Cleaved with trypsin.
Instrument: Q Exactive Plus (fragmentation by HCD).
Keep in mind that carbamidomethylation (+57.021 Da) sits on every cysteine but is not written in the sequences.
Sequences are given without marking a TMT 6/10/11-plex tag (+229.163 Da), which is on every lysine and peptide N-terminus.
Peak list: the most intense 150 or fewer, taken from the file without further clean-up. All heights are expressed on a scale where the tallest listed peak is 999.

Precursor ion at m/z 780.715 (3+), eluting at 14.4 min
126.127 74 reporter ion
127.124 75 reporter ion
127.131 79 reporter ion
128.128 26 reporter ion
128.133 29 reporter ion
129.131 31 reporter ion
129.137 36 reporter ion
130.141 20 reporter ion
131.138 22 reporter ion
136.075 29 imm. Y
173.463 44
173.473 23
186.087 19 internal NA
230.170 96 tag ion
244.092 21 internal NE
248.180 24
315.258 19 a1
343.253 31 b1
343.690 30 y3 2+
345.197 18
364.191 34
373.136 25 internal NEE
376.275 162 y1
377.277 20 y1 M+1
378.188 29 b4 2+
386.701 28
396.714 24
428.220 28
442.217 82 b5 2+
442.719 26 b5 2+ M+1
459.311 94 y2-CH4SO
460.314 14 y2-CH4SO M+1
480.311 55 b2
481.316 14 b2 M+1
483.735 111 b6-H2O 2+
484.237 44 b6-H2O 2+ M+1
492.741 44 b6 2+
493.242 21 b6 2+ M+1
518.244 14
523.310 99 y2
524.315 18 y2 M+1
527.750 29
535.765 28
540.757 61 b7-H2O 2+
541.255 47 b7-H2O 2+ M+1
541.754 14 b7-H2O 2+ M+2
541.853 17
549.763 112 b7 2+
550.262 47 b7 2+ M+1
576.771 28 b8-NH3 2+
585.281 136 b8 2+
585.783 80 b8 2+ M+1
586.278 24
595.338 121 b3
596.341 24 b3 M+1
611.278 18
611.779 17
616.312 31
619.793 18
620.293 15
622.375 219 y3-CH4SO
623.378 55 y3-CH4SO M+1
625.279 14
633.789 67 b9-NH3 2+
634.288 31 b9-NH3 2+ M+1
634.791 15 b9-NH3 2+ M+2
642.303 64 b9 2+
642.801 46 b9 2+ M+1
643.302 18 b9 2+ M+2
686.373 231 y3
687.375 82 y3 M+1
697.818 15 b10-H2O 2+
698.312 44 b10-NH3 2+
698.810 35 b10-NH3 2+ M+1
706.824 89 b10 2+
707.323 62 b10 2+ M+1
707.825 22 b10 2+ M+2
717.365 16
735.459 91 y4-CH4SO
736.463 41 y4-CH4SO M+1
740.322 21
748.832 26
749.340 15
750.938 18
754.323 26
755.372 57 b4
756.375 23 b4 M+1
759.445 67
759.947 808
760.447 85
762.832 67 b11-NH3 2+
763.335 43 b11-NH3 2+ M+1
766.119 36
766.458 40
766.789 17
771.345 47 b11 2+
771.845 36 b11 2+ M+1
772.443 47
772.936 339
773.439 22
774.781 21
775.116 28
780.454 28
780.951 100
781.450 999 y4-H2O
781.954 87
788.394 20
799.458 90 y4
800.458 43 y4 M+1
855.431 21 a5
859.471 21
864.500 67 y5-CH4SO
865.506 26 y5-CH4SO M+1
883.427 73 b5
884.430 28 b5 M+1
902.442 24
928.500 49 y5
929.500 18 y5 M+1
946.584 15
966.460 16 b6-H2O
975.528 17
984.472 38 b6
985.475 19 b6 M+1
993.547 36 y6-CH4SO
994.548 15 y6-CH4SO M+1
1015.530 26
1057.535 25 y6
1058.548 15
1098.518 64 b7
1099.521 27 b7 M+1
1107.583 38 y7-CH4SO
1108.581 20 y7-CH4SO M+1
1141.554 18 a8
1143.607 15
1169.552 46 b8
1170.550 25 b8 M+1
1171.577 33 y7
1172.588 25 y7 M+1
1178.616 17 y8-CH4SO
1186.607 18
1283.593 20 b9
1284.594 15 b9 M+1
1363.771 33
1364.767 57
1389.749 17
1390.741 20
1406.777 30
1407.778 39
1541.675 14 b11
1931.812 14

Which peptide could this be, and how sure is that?
IHDCQTNANEEIYM[+15.9949]K, 99%